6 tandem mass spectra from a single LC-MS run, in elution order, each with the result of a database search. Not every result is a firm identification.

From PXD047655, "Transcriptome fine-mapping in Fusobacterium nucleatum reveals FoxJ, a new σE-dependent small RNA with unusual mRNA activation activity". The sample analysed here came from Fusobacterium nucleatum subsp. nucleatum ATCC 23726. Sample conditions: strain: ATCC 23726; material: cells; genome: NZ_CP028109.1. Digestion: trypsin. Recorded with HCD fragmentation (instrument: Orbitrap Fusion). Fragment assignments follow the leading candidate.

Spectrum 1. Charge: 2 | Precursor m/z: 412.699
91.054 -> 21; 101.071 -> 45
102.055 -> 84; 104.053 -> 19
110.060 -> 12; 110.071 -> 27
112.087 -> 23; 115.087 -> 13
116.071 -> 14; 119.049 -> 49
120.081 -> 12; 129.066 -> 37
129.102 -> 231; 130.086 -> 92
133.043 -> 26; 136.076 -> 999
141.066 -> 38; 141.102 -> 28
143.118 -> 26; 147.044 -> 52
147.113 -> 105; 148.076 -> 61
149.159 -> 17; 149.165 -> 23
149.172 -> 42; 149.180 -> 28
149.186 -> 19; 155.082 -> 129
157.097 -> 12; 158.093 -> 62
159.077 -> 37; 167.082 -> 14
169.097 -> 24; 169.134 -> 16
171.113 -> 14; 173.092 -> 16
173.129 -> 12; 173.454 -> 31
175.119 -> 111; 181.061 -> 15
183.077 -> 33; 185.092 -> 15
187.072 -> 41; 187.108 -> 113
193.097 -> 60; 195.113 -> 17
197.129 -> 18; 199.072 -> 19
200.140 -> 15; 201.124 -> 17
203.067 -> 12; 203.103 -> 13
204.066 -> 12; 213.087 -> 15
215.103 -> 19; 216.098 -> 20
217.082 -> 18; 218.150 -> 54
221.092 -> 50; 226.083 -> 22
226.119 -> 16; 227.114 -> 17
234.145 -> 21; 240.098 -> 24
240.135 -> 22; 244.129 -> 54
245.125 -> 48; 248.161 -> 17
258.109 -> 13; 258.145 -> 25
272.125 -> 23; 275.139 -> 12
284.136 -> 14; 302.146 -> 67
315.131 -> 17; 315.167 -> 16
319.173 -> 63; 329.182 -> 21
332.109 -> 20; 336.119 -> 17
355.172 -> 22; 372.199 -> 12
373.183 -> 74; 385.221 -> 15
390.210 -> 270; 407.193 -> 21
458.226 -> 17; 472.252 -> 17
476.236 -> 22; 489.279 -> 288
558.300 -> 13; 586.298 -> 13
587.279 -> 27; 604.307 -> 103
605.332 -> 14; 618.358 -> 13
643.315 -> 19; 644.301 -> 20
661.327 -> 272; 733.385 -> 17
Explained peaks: 175.119: y1 | 319.173: y3 | 390.210: y4 | 489.279: y5 | 604.307: y6 | 661.327: y7 | 221.092: b2 | 336.119: b3 | 158.093: y1-NH3 | 245.125: y2-NH3 | 302.146: y3-NH3 | 372.199: y4-H2O | 373.183: y4-NH3 | 472.252: y5-NH3 | 586.298: y6-H2O | 587.279: y6-NH3 | 643.315: y7-H2O | 644.301: y7-NH3 | 193.097: a2 | 101.071: int. AG-CO | 129.066: int. AG | 143.118: int. VA-CO | 171.113: int. VA | 187.108: int. N(deam)V-CO | 215.103: int. N(deam)V | 216.098: int. AGS | 272.125: int. GN(deam)V | 315.167: int. VAGS | 112.087: imm R-NH3 | 136.076: imm Y
Match: YGN(deam)VAGSR, confident, 99%
Calculated mass: 823.3824 Da | Protein match: UDP-N-acetylglucosamine 4,6-dehydratase (pseB, D5RFG3) | Location: 172-179 | Organism: Fusobacterium nucleatum

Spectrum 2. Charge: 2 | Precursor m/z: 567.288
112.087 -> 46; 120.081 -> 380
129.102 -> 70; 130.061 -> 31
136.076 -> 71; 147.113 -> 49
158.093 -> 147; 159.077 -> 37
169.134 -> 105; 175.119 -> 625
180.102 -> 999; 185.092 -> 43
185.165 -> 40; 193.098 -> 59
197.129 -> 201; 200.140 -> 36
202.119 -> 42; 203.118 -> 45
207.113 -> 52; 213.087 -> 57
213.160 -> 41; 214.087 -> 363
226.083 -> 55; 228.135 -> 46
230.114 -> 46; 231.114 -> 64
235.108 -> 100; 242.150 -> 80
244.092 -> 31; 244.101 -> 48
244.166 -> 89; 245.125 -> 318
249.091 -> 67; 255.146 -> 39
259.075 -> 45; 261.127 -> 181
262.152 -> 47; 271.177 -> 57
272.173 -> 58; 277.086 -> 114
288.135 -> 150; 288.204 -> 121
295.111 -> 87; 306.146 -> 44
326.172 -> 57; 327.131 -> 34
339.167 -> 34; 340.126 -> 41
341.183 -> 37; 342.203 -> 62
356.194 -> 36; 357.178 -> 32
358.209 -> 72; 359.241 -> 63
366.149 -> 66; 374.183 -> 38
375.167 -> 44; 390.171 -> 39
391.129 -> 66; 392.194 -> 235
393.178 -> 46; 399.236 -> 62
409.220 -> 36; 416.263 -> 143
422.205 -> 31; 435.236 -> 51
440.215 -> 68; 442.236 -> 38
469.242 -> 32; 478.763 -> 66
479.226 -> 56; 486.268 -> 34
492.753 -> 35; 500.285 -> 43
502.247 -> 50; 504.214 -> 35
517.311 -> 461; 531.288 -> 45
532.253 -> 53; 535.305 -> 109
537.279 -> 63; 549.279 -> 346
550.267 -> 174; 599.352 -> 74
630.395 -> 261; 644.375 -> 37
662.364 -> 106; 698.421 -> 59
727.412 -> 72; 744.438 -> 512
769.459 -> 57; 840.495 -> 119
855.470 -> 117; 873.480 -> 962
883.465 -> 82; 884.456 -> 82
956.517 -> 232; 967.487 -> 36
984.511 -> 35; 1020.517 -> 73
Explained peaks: 175.119: y1 | 272.173: y2 | 435.236: y3 | 662.364: y5 | 244.092: b2 | 158.093: y1-NH3 | 255.146: y2-NH3 | 226.083: b2-H2O | 340.126: b3-H2O | 112.087: imm R-NH3 | 136.076: imm Y
Match: ENNINIYPR picked at isotope +1, doubtful, 25%; alternatively ENNIINYPR picked at isotope +1, doubtful, 5%

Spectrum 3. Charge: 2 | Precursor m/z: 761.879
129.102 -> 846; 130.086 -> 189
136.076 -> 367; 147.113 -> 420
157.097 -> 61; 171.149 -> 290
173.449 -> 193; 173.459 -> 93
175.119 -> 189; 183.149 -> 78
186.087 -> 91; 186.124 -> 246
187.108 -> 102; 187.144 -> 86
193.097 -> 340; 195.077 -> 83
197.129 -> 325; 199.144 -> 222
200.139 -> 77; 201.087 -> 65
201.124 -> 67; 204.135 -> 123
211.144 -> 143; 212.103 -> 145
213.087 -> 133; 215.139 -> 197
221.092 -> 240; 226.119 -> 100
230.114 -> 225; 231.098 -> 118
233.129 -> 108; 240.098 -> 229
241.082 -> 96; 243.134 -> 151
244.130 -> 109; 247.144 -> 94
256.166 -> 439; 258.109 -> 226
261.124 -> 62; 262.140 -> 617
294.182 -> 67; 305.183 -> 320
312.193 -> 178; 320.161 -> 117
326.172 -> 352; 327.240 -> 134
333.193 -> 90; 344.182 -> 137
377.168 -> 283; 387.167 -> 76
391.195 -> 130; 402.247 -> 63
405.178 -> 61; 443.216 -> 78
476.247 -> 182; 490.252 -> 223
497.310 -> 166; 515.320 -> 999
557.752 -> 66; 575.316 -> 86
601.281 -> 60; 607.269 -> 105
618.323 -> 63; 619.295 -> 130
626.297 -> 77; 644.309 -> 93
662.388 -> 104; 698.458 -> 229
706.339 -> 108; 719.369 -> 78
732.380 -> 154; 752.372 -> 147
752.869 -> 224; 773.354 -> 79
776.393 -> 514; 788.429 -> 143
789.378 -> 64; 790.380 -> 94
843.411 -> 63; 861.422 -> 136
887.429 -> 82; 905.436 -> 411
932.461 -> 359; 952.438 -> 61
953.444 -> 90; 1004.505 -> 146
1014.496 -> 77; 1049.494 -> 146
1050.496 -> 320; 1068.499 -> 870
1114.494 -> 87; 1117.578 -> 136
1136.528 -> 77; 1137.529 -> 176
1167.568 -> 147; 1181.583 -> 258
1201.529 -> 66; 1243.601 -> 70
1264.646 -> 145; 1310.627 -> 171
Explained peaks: 147.113: y1 | 262.140: y2 | 377.168: y3 | 490.252: y4 | 619.295: y5 | 732.380: y6 | 861.422: y7 | 932.461: y8 | 1117.578: y10 | 1264.646: y11 | 258.109: b2 | 405.178: b3 | 790.380: b7 | 129.102: y1-H2O | 130.086: y1-NH3 | 244.130: y2-H2O | 601.281: y5-H2O | 843.411: y7-H2O | 240.098: b2-H2O | 241.082: b2-NH3 | 387.167: b3-H2O | 644.309: b6-NH3 | 773.354: b7-NH3 | 1014.496: b9-H2O | 230.114: a2 | 752.372: precursor-H2O++ | 752.869: precursor-NH3++ | 333.193: int. FGK | 443.216: int. AELE
Match: QEFGKAELELDDK picked at isotope +1, confident, 99%
Calculated mass: 1520.7359 Da | Protein match: GMP synthase [glutamine-hydrolyzing] (guaA, Q8RDR4) | Location: 102-114 | Organism: Fusobacterium nucleatum

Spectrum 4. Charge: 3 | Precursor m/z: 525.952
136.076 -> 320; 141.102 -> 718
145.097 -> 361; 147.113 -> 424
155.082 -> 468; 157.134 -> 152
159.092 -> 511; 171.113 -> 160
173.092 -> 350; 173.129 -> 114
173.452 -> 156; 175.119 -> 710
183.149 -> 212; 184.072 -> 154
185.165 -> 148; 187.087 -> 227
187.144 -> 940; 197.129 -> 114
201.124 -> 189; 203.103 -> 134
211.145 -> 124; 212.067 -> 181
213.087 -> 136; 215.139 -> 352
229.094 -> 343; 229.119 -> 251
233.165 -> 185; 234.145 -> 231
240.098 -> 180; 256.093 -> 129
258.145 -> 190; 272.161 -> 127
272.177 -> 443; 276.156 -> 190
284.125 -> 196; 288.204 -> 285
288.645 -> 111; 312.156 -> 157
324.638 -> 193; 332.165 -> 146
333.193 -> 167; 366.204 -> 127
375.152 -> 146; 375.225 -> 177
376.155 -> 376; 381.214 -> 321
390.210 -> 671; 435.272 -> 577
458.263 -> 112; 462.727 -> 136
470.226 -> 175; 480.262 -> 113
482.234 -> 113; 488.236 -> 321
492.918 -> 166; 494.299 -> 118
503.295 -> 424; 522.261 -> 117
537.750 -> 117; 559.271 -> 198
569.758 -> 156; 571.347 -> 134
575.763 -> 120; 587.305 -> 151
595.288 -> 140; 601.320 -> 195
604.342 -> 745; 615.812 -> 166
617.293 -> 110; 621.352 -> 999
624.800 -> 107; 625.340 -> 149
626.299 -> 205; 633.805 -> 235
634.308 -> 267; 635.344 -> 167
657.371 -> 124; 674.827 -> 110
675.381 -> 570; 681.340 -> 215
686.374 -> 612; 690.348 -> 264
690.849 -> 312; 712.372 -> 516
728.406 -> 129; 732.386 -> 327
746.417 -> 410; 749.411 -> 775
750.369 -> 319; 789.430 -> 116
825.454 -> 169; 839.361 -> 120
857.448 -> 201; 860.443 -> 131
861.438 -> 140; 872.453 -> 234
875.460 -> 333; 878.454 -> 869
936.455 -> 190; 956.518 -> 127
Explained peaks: 175.119: y1 | 390.210: y3 | 503.295: y4 | 604.342: y5 | 675.381: y6 | 746.417: y7 | 875.460: y8 | 215.139: b2 | 488.236: b5 | 601.320: b6 | 657.371: y6-H2O | 728.406: y7-H2O | 857.448: y8-H2O | 956.518: y9-H2O | 197.129: b2-H2O | 312.156: b3-H2O | 470.226: b5-H2O | 187.144: a2 | 272.161: int. TGI | 375.152: int. TDTG
Match: ITDTGIVEAATLSQR picked at isotope +1, confident, 99%
Calculated mass: 1573.8312 Da | Protein match: Chaperone protein ClpB (clpB, D5RF15) | Location: 370-384 | Organism: Fusobacterium nucleatum

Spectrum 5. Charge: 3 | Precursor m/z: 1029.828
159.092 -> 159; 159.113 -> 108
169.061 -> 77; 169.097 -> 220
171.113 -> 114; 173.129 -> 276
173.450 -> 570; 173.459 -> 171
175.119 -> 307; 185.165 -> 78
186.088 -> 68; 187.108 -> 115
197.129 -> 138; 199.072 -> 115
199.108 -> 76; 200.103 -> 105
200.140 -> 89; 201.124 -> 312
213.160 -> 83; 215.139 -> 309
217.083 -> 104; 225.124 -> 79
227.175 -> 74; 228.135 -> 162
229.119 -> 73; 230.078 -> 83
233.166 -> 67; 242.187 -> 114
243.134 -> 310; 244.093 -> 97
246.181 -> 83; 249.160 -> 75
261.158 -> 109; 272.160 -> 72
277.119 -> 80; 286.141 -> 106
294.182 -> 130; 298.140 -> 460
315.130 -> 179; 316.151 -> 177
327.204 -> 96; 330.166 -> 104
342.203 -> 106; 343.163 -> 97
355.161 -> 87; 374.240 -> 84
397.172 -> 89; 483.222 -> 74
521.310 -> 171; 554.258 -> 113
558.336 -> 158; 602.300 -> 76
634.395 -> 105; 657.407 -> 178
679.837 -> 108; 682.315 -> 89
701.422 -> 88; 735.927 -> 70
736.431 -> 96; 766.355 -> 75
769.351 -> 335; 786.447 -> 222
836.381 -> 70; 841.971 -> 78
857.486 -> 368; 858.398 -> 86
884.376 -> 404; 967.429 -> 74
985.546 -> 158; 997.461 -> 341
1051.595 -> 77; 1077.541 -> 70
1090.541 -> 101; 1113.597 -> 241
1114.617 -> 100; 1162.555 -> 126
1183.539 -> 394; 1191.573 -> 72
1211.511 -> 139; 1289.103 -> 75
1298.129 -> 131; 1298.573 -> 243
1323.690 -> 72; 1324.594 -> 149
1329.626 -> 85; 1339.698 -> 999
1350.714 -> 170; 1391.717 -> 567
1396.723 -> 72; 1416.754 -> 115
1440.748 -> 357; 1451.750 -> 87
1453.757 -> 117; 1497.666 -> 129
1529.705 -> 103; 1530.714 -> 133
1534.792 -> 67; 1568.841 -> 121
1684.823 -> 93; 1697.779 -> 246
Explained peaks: 175.119: y1 | 558.336: y5 | 657.407: y6 | 786.447: y7 | 857.486: y8 | 985.546: y9 | 1113.597: y10 | 1339.698: y12 | 1440.748: y13 | 1568.841: y14 | 1329.626: y23++ | 187.108: b2 | 316.151: b3 | 169.097: b2-H2O | 298.140: b3-H2O | 159.113: a2 | 286.141: int. LGD | 327.204: int. KTP | 330.166: int. SEL | 355.161: int. PEQ | 483.222: int. PEQQ | 554.258: int. PEQQA
Match: VSELGDYSM(ox)EYDLKTPEQQAEVANVVR picked at isotope +1, confident, 99%
Calculated mass: 3085.4550 Da | Protein match: Beta-eliminating lyase (tnaA, D5RF17) | Location: 461-487 | Organism: Fusobacterium nucleatum

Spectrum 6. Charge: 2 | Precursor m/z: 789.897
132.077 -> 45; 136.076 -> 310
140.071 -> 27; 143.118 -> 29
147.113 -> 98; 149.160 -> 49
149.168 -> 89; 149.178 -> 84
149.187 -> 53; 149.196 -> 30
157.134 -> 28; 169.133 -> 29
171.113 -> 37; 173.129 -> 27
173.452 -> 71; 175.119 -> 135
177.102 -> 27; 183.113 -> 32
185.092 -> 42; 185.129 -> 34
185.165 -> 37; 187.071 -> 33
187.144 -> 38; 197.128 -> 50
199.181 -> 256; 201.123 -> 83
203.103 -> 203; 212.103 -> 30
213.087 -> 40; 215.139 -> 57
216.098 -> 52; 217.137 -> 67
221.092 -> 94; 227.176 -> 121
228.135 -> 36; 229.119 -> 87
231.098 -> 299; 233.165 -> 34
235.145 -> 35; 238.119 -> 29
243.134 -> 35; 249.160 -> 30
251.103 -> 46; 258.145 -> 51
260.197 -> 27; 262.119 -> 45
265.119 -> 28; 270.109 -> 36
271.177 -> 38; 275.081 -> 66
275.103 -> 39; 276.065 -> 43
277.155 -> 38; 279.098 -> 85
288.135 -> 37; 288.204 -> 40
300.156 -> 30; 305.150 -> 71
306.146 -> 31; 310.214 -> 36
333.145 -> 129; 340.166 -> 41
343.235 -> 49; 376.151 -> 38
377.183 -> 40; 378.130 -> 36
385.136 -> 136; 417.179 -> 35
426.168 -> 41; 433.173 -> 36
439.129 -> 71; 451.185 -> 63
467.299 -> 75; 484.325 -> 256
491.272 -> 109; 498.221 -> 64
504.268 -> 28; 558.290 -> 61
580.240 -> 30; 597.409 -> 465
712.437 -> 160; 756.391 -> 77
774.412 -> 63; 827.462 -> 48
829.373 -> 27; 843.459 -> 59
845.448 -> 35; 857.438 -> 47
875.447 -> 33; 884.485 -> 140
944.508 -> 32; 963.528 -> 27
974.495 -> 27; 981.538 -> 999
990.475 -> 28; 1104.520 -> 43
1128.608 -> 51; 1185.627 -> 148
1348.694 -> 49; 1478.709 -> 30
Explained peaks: 175.119: y1 | 288.204: y2 | 484.325: y4 | 597.409: y5 | 712.437: y6 | 827.462: y7 | 884.485: y8 | 981.538: y9 | 491.272: y9++ | 1128.608: y10 | 1185.627: y11 | 1348.694: y12 | 231.098: b2 | 451.185: b4 | 271.177: y2-NH3 | 467.299: y4-NH3 | 963.528: y9-H2O | 213.087: b2-H2O | 376.151: b3-H2O | 433.173: b4-H2O | 580.240: b5-H2O | 203.103: a2 | 169.133: int. PV-CO | 197.128: int. PV | 201.123: int. DI-CO | 221.092: int. YG | 229.119: int. DI | 270.109: int. PGD | 310.214: int. IPV | 385.136: int. PGDD | 417.179: int. FPGD | 498.221: int. PGDDI | 136.076: imm Y
Match: TEYGFPGDDIPVIR, confident, 99%
Calculated mass: 1577.7726 Da | Protein match: Elongation factor Tu (tuf, Q8R603) | Location: 159-172 | Organism: Fusobacterium nucleatum